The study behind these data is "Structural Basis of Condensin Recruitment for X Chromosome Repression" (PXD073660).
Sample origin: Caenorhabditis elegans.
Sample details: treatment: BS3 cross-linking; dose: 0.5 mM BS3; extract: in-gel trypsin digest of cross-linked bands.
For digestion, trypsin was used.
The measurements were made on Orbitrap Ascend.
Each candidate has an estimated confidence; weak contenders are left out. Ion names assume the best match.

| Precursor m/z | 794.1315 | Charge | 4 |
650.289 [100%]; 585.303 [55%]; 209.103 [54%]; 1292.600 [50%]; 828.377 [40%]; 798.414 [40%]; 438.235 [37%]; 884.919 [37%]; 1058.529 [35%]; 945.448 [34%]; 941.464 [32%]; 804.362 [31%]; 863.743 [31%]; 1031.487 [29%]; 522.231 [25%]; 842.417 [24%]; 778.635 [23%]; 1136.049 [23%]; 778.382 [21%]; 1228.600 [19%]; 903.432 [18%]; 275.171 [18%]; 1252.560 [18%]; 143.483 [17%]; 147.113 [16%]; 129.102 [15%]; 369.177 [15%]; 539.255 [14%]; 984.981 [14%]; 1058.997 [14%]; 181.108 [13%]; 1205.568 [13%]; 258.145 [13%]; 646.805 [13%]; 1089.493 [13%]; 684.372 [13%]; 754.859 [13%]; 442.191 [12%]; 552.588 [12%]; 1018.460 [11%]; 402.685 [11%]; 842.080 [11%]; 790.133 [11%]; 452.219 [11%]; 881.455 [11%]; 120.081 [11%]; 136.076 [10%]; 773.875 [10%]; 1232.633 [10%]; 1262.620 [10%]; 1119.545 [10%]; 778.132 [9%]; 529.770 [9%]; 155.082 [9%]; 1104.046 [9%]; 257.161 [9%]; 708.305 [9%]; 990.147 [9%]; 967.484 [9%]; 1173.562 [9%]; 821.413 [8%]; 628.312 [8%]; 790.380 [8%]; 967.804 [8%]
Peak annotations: {"120.081": "imm. F", "129.102": "y1-H2O", "136.076": "imm. Y", "147.113": "y1", "155.082": "int(PG)", "181.108": "a2", "209.103": "b2", "257.161": "y2-H2O", "258.145": "y2-NH3", "275.171": "y2", "369.177": "int(PGVD)", "402.685": "b8²⁺", "438.235": "y3", "442.191": "int(PTDQ)", "452.219": "b9²⁺", "522.231": "b5", "552.588": "b15³⁺", "585.303": "y4", "646.805": "y10²⁺", "650.289": "b6", "684.372": "y5", "754.859": "b14²⁺", "778.132": "precursor-CH4SO⁴⁺", "778.382": "precursor-CH4SO⁴⁺ isotope", "778.635": "precursor-CH4SO⁴⁺ 2nd isotope", "798.414": "y6", "804.362": "b8", "828.377": "b15²⁺", "842.080": "y21³⁺", "842.417": "y21³⁺ isotope", "863.743": "b23³⁺", "884.919": "b16²⁺", "903.432": "b9", "941.464": "b17²⁺", "984.981": "b18²⁺", "1018.460": "b10", "1089.493": "b11", "1104.046": "y18-CH4SO²⁺", "1136.049": "y18²⁺", "1205.568": "y9", "1252.560": "b12", "1262.620": "y21²⁺", "1292.600": "y10"}
Suggested sequence: HAPTDQPGVDAYKQM(ox)LISMLM(diox)NVFYQK
Certainty: 45%
Could also be: HAPTDQPGVDAYKQM(ox)LISM(diox)LMNVFYQK (45%)
Too few site-determining ions to place the modification firmly.
Protein: Condensin complex subunit capg-1 (capg-1, G5EFJ4)
Protein's organism: Caenorhabditis elegans